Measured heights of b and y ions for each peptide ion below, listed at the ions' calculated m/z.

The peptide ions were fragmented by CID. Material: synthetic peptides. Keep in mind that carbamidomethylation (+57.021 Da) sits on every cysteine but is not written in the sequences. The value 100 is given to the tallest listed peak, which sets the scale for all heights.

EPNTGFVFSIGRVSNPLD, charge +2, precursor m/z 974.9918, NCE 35
341.146 2 b3
344.182 38 y3
442.193 4 b4
458.225 13 y4
499.215 4 b5
529.285 2 y10 2+
545.257 8 y5
644.325 17 y6
646.283 6 b6
652.354 4 y12 2+
653.333 4 b12 2+
745.352 9 b7
746.383 7 b14 2+
754.399 100 y14 2+
800.426 18 y7
803.405 18 b15 2+
804.923 5 y15 2+
857.448 68 y8
861.944 25 y16 2+
892.420 70 b8
908.473 18 b17 2+
910.471 25 y17 2+
970.532 1 y9
979.452 1 b9
1057.564 47 y10
1092.536 7 b10
1149.557 4 b11
1204.632 55 y11
1303.700 18 y12
1305.659 16 b12
1404.727 9 b13
1450.769 4 y13
1491.759 15 b14
1507.790 5 y14
1605.802 31 b15
1608.838 2 y15
1702.855 1 b16
1722.881 1 y16

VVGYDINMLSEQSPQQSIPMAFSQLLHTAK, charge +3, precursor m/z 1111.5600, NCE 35
341.716 1 y6 2+
419.229 1 b4
449.261 1 y8 2+
456.257 4 y4
522.795 2 y9 2+
534.256 4 b5
558.314 3 y10 2+
569.341 2 y5
623.834 1 y11 2+
647.340 5 b6
672.361 36 y12 2+
682.425 3 y6
728.903 3 y13 2+
761.383 3 b7
772.419 4 y14 2+
810.483 2 y7
836.448 4 y15 2+
892.423 11 b8
897.515 10 y8
900.477 3 y16 2+
949.004 63 y17 2+
992.520 63 y18 2+
1005.507 15 b9
1044.584 6 y9
1056.549 31 y19 2+
1092.539 4 b10
1115.621 2 y10
1121.070 6 y20 2+
1164.586 55 y21 2+
1221.128 20 y22 2+
1221.582 47 b11
1246.661 2 y11
1286.649 31 y23 2+
1343.670 100 y24 2+
1343.714 100 y12
1349.641 17 b12
1400.212 21 y25 2+
1436.673 10 b13
1456.798 3 y13
1457.725 33 y26 2+
1533.725 1 b14
1539.257 4 y27 2+
1543.830 2 y14
1558.265 1 b28 2+
1567.768 40 y28 2+
1593.784 2 b29 2+
1617.302 1 y29 2+
1661.784 2 b15
1671.889 2 y15
1789.843 1 b16
1799.947 1 y16
1876.875 2 b17
1897.000 1 y17
1989.959 8 b18

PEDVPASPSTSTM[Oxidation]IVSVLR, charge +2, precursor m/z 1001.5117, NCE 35
288.203 1 y2
342.130 18 b3
387.271 1 y3
441.198 25 b4
474.303 8 y4
511.289 1 y9 2+
538.251 2 b5
573.372 5 y5
605.329 1 y11 2+
609.288 3 b6
653.855 3 y12 2+
686.456 3 y6
696.320 10 b7
697.371 5 y13 2+
732.890 1 y14 2+
781.416 44 y15 2+
793.373 1 b8
830.951 9 y16 2+
833.491 2 y7
880.405 2 b9
888.464 1 y17 2+
934.539 3 y8
952.985 1 y18 2+
981.452 1 b10
1021.571 6 y9
1068.484 1 b11
1122.619 4 y10
1169.532 1 b12
1209.651 3 y11
1306.703 74 y12
1316.568 1 b13
1393.736 19 y13
1429.651 2 b14
1464.773 6 y14
1528.720 6 b15
1561.825 100 y15
1615.752 1 b16
1660.894 2 y16
1714.820 2 b17
1775.921 1 y17
1827.904 2 b18
1904.963 1 y18

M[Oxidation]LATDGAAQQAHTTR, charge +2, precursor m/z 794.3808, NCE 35
261.127 13 b2
276.167 3 y2
332.164 12 b3
377.214 21 y3
421.217 2 y7 2+
433.212 4 b4
492.254 3 y9 2+
514.273 56 y4
520.765 10 y10 2+
548.238 29 b5
585.310 30 y5
628.803 17 y12 2+
664.321 39 y13 2+
676.297 4 b7
713.369 35 y6
720.863 5 y14 2+
747.334 6 b8
841.427 41 y7
875.393 7 b9
912.465 45 y8
983.502 15 y9
1003.451 7 b10
1040.523 100 y10
1074.488 9 b11
1155.550 21 y11
1211.547 21 b12
1256.598 29 y12
1312.595 6 b13
1327.635 10 y13
1413.643 4 b14

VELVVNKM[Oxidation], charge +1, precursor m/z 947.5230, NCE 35
294.148 15 y2
342.202 47 b3
408.191 61 y3
441.271 65 b4
507.260 54 y4
540.339 47 b5
606.328 19 y5
654.382 43 b6
719.412 61 y6
782.477 100 b7
848.455 15 y7

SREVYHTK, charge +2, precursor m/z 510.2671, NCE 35
147.113 4 y1
244.140 6 b2
248.160 21 y2
318.161 2 b5 2+
324.179 2 y5 2+
373.183 26 b3
385.219 7 y3
386.690 22 b6 2+
388.701 4 y6 2+
437.214 100 b7 2+
472.251 12 b4
548.283 5 y4
635.315 25 b5
647.351 3 y5
772.374 67 b6
776.394 10 y6
873.421 32 b7
932.495 1 y7

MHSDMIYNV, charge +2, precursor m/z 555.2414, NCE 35
232.129 28 y2
236.086 1 b4 2+
269.107 2 b2
356.139 1 b3
358.149 1 b6 2+
395.193 50 y3
439.680 11 b7 2+
471.166 2 b4
496.702 55 b8 2+
508.277 9 y4
602.206 12 b5
639.317 1 y5
715.290 100 b6
754.344 1 y6
841.376 2 y7
878.354 66 b7
978.435 1 y8
992.396 23 b8

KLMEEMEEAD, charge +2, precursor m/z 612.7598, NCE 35
205.082 11 y2
242.186 1 b2
316.160 5 b5 2+
334.124 6 y3
373.227 9 b3
446.201 1 b7 2+
463.167 11 y4
502.269 16 b4
510.722 31 b8 2+
546.241 100 b9 2+
594.208 21 y5
631.312 12 b5
723.250 9 y6
762.352 23 b6
852.293 12 y7
891.395 26 b7
983.333 4 y8
1020.438 62 b8
1091.475 15 b9
1096.417 1 y9

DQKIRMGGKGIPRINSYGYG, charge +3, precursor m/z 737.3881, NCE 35
239.103 4 y2
243.140 1 b4 2+
244.093 2 b2
296.124 1 y3
321.190 1 b5 2+
372.188 1 b3
415.221 1 b7 2+
459.187 5 y4
465.227 2 y8 2+
485.272 3 b4
507.779 20 b9 2+
536.290 7 b10 2+
546.219 2 y5
570.296 9 y10 2+
592.832 45 b11 2+
641.358 4 b12 2+
641.373 4 b5
660.262 6 y6
691.365 14 y13 2+
719.409 46 b13 2+
772.413 1 b6
773.346 2 y7
785.396 3 y15 2+
829.435 2 b7
832.972 6 b15 2+
863.446 9 y16 2+
876.489 5 b16 2+
886.456 4 b8
919.988 14 y17 2+
929.448 15 y8
958.020 39 b17 2+
984.036 7 y18 2+
986.531 100 b18 2+
1014.551 4 b9
1026.500 40 y9
1071.573 1 b10
1139.584 2 y10
1184.657 3 b11
1196.606 6 y11
1324.701 1 y12

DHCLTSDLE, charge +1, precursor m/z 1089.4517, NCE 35
376.171 1 y3
413.124 8 b3
463.203 1 y4
526.208 10 b4
564.251 1 y5
627.255 10 b5
677.335 2 y6
714.288 8 b6
829.315 52 b7
837.366 11 y7
942.399 100 b8
974.425 21 y8

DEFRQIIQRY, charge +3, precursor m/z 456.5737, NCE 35
182.081 1 y1
233.624 1 y3 2+
245.077 13 b2
274.627 1 b4 2+
290.166 7 y4 2+
338.656 10 b5 2+
346.708 2 y5 2+
392.145 1 b3
395.198 24 b6 2+
410.737 1 y6 2+
466.241 37 y3
488.788 8 y7 2+
515.769 1 b8 2+
548.246 1 b4
562.322 100 y8 2+
579.325 33 y4
593.820 3 b9 2+
626.844 1 y9 2+
676.305 8 b5
692.409 3 y5
789.389 10 b6
820.468 1 y6
902.473 1 b7
1030.532 1 b8

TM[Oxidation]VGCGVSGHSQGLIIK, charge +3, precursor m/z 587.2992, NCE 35
187.144 1 y3 2+
249.090 10 b2
260.197 1 y2
272.197 1 y5 2+
336.226 1 y6 2+
348.159 4 b3
373.281 1 y3
405.180 1 b4
448.272 1 y8 2+
476.782 1 y9 2+
486.365 1 y4
501.710 2 b10 2+
520.298 6 y10 2+
543.386 2 y5
545.226 2 b11 2+
565.211 2 b5
598.343 4 y12 2+
609.255 1 b12 2+
622.232 1 b6
637.766 1 b13 2+
671.445 1 y6
678.359 4 y13 2+
694.308 1 b14 2+
706.869 50 y14 2+
721.301 1 b7
750.850 2 b15 2+
756.404 100 y15 2+
758.477 5 y7
807.392 2 b16 2+
808.333 1 b8
829.921 3 y16 2+
865.354 1 b9
895.536 1 y8
952.557 1 y9
1002.413 1 b10
1039.589 2 y10
1138.658 1 y11
1195.679 1 y12
1274.525 1 b13
1387.609 1 b14
1500.693 1 b15